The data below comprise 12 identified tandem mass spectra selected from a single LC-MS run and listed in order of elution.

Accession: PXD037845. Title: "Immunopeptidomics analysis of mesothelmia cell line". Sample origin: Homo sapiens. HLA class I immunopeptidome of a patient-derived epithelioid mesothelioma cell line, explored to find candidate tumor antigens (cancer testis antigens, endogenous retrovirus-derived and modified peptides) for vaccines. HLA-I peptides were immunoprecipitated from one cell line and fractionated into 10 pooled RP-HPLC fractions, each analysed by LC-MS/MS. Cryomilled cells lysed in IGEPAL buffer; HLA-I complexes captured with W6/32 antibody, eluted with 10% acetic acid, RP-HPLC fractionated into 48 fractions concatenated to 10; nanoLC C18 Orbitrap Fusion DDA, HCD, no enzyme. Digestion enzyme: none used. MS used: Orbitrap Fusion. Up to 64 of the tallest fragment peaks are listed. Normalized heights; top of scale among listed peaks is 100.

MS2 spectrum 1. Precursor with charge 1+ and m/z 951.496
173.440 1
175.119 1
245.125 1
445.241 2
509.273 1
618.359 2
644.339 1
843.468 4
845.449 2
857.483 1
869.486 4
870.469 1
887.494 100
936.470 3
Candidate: SVM(ox)GVTVSR 0.90
Modifications: oxidation on M3
Intensity explained: 85%
Peak identities: 175.119 -> y1; 445.241 -> y4-17; 618.359 -> y6; 887.494 -> precursor-64

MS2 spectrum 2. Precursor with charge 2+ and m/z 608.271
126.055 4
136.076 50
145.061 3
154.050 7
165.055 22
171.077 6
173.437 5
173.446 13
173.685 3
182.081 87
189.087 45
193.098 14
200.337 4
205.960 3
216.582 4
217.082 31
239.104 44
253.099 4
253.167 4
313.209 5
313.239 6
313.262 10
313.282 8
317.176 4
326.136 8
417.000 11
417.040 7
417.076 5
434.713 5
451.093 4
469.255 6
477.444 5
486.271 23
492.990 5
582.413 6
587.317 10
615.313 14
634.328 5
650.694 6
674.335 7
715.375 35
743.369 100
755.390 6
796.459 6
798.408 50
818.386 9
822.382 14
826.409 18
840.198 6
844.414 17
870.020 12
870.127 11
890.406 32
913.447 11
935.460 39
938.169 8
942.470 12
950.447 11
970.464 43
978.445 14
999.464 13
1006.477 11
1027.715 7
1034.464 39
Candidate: SELREQM(ox)SGY 0.99
Modifications: oxidation on M7
Intensity explained: 62%
Peak identities: 136.076 -> immonium Y; 145.061 -> int SG; 182.081 -> y1; 189.087 -> a2; 217.082 -> b2; 239.104 -> y2; 326.136 -> y3; 486.271 -> b4; 587.317 -> a5; 615.313 -> b5; 715.375 -> a6; 743.369 -> b6; 822.382 -> y7-64; 826.409 -> b7-64; 890.406 -> b7; 935.460 -> y8-64; 970.464 -> b9-64; 999.464 -> y8; 1034.464 -> b9

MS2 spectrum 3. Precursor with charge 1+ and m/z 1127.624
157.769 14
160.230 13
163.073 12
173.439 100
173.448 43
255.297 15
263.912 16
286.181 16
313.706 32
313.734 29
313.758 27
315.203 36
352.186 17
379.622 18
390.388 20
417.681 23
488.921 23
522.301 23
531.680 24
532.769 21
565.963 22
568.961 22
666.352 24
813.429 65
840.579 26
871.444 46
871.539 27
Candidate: AVLTHSGFPAK 0.90
Modifications: none
Intensity explained: 20%
Peak identities: 315.203 -> y3; 522.301 -> b5; 666.352 -> b7; 813.429 -> b8

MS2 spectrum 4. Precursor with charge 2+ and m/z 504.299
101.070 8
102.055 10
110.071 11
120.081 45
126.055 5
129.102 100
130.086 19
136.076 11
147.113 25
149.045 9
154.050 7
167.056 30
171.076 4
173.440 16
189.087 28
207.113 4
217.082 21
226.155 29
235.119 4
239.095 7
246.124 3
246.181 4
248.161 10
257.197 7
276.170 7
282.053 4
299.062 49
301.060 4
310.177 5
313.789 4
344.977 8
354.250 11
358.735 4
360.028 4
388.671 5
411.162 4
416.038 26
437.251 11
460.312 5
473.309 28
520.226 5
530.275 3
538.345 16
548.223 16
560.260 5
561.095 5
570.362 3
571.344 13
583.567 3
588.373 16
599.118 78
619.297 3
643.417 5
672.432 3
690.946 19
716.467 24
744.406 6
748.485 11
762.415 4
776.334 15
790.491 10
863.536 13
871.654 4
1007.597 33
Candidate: GSFKQLTVK 0.99
Modifications: none
Intensity explained: 32%
Peak identities: 101.070 -> immonium Q; 120.081 -> immonium F; 129.102 -> y1-18; 130.086 -> y1-17; 147.113 -> y1; 246.181 -> y2; 358.735 -> y6^2; 460.312 -> y4; 530.275 -> b5-18; 570.362 -> y5-18; 571.344 -> y5-17; 588.373 -> y5; 716.467 -> y6; 744.406 -> b7-18; 762.415 -> b7; 863.536 -> y7

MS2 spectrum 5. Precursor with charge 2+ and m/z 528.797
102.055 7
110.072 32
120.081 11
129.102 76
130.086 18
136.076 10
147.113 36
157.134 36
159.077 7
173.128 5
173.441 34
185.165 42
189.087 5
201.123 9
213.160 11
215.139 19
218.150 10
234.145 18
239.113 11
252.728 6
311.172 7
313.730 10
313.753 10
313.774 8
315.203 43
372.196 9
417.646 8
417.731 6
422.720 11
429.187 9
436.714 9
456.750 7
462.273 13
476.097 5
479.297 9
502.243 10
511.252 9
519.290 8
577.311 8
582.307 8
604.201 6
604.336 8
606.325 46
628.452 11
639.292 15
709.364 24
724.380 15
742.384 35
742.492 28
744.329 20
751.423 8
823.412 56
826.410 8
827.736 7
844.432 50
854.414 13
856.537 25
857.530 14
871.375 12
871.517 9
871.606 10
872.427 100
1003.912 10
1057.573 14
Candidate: VLTHSGFPAK 0.99
Modifications: none
Intensity explained: 43%
Peak identities: 110.072 -> immonium H; 120.081 -> immonium F; 129.102 -> y1-18; 130.086 -> y1-17; 147.113 -> y1; 185.165 -> a2; 201.123 -> y2-17; 213.160 -> b2; 218.150 -> y2; 315.203 -> y3; 372.196 -> y7^2; 422.720 -> y8^2; 429.187 -> int HSGF; 462.273 -> y4; 519.290 -> y5; 577.311 -> b6-18; 606.325 -> y6; 724.380 -> b7-18; 742.384 -> b7; 844.432 -> y8

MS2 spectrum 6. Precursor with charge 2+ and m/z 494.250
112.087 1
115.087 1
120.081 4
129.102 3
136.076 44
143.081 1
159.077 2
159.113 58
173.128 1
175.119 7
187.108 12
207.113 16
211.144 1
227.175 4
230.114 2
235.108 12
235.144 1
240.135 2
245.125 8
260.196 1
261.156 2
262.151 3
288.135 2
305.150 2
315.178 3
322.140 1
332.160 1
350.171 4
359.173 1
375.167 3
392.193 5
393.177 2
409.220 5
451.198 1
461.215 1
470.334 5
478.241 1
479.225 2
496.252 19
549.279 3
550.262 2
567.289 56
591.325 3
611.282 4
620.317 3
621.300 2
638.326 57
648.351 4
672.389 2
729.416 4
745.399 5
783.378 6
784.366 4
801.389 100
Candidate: TVQHTAYPA 0.90
Modifications: none
Intensity explained: 66%
Peak identities: 136.076 -> immonium Y; 173.128 -> a2; 187.108 -> y2; 207.113 -> int AY-28; 235.108 -> int AY; 332.160 -> y3-18; 350.171 -> y3; 392.193 -> b7-18^2; 549.279 -> b5-18; 550.262 -> b5-17; 567.289 -> b5; 620.317 -> b6-18; 621.300 -> b6-17; 638.326 -> b6; 783.378 -> b7-18; 784.366 -> b7-17; 801.389 -> b7

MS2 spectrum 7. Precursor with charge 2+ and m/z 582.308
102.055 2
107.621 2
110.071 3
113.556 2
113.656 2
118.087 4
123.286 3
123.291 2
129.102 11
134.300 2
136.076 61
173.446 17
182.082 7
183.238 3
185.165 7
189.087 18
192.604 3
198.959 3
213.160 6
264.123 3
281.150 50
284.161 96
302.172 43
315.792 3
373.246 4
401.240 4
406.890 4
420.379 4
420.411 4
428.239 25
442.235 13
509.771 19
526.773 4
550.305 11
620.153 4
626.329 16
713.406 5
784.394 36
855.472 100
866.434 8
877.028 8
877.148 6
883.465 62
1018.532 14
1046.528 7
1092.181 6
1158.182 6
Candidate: KERPDTGVYV 0.90
Modifications: none
Intensity explained: 52%
Peak identities: 102.055 -> immonium E; 118.087 -> y1; 136.076 -> immonium Y; 281.150 -> y2; 442.235 -> b8^2; 626.329 -> b5; 784.394 -> b7; 855.472 -> a8; 866.434 -> b8-17; 883.465 -> b8; 1018.532 -> a9; 1046.528 -> b9

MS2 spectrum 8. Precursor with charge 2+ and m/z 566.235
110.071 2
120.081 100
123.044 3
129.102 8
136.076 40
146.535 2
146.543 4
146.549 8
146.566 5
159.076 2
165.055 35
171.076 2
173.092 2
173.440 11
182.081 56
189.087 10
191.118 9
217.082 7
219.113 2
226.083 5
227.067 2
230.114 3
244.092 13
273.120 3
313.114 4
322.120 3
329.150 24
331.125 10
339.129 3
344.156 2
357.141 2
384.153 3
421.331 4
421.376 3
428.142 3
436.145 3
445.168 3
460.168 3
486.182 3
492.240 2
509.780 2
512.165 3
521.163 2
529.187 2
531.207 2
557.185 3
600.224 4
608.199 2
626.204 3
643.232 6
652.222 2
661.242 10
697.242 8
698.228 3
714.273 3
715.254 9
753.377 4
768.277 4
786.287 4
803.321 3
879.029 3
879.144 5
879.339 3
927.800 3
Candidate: SENENSAAFY 0.99
Modifications: none
Intensity explained: 66%
Peak identities: 120.081 -> immonium F; 136.076 -> immonium Y; 159.076 -> int SA; 182.081 -> y1; 189.087 -> a2; 191.118 -> int AF-28; 217.082 -> b2; 219.113 -> int AF; 226.083 -> int EN-18; 230.114 -> int SAA; 244.092 -> int EN; 273.120 -> int NSA; 313.114 -> b3-18; 329.150 -> y2; 331.125 -> b3; 344.156 -> int NSAA; 445.168 -> int NENS; 460.168 -> b4; 557.185 -> b5-17; 643.232 -> b6-18; 661.242 -> b6; 714.273 -> b7-18; 715.254 -> b7-17; 786.287 -> b8-17; 803.321 -> b8

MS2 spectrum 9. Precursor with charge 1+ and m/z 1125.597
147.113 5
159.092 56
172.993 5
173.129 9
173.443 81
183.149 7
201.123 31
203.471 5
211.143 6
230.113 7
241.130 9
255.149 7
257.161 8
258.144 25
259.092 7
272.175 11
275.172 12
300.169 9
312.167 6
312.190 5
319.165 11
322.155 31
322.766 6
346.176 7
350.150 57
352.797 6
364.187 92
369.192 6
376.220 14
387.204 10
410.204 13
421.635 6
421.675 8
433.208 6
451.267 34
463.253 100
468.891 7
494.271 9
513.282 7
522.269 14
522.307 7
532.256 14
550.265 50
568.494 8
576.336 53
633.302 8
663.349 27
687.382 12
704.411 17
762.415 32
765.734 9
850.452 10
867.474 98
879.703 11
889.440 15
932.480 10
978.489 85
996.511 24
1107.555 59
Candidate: SLYWLSTQK 0.99
Modifications: none
Intensity explained: 41%
Peak identities: 147.113 -> y1; 159.092 -> immonium W; 173.129 -> a2; 201.123 -> b2; 257.161 -> y2-18; 275.172 -> y2; 364.187 -> b3; 369.192 -> int WLS-18; 376.220 -> y3; 387.204 -> int WLS; 463.253 -> y4; 522.269 -> a4; 532.256 -> b4-18; 550.265 -> b4; 576.336 -> y5; 663.349 -> b5; 762.415 -> y6

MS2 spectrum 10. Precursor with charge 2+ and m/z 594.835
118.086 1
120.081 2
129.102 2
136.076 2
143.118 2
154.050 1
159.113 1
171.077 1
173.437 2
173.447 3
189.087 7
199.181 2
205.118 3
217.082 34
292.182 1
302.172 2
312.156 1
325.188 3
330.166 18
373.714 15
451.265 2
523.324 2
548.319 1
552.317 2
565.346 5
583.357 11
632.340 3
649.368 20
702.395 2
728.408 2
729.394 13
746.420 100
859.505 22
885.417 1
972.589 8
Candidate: SEILPPTLRY 0.99
Modifications: none
Intensity explained: 87%
Peak identities: 136.076 -> immonium Y; 189.087 -> a2; 217.082 -> b2; 302.172 -> a3; 312.156 -> b3-18; 325.188 -> y5^2; 330.166 -> b3; 373.714 -> y6^2; 451.265 -> y3; 552.317 -> y4; 565.346 -> int PPTLR; 632.340 -> y5-17; 649.368 -> y5; 728.408 -> y6-18; 729.394 -> y6-17; 746.420 -> y6; 859.505 -> y7; 972.589 -> y8

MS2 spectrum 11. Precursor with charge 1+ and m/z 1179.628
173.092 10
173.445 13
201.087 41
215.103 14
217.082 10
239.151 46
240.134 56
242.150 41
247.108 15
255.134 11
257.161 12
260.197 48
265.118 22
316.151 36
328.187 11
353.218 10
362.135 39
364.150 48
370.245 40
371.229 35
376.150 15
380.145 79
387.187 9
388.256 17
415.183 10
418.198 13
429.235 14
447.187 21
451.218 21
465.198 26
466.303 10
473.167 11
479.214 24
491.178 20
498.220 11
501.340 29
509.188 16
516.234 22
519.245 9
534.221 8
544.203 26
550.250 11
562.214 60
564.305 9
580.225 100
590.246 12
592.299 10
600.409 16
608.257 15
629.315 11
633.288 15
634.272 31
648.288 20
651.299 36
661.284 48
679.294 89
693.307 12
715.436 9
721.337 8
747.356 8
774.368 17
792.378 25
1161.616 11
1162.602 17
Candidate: AEYTDVLQKI 0.99
Modifications: none
Intensity explained: 58%
Peak identities: 173.092 -> a2; 201.087 -> b2; 260.197 -> y2; 316.151 -> int TDV; 328.187 -> int DVL; 362.135 -> int YTD-18; 364.150 -> b3; 370.245 -> y3-18; 380.145 -> int YTD; 388.256 -> y3; 429.235 -> int TDVL; 465.198 -> b4; 479.214 -> int YTDV; 501.340 -> y4; 509.188 -> int EYTD; 562.214 -> b5-18; 580.225 -> b5; 600.409 -> y5; 651.299 -> a6; 661.284 -> b6-18; 679.294 -> b6; 715.436 -> y6; 774.368 -> b7-18; 792.378 -> b7; 1161.616 -> precursor-18; 1162.602 -> precursor-17

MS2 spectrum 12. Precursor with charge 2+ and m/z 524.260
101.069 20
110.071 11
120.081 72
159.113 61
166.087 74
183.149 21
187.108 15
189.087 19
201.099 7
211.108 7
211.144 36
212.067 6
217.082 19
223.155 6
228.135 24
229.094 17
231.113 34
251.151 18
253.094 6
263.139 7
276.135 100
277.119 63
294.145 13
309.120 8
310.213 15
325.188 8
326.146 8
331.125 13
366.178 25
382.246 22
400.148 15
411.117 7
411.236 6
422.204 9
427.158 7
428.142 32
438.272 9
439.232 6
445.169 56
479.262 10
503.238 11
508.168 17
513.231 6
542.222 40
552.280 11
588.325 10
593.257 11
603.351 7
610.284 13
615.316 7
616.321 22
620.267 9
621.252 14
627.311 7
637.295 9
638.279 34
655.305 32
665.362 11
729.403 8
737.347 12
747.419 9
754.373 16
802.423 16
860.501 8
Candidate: SENNPLVQF 0.99
Modifications: none
Intensity explained: 62%
Peak identities: 120.081 -> immonium F; 166.087 -> y1; 183.149 -> int PL-28; 189.087 -> a2; 201.099 -> int NN-28; 211.144 -> int PL; 217.082 -> b2; 228.135 -> int VQ; 229.094 -> int NN; 276.135 -> y2-18; 277.119 -> y2-17; 294.145 -> y2; 310.213 -> int PLV; 325.188 -> int NPL; 326.146 -> int NNP; 331.125 -> b3; 427.158 -> b4-18; 428.142 -> b4-17; 438.272 -> int PLVQ; 439.232 -> int NNPL; 445.169 -> b4; 542.222 -> b5; 603.351 -> y5; 627.311 -> a6; 637.295 -> b6-18; 638.279 -> b6-17; 655.305 -> b6; 737.347 -> b7-17; 754.373 -> b7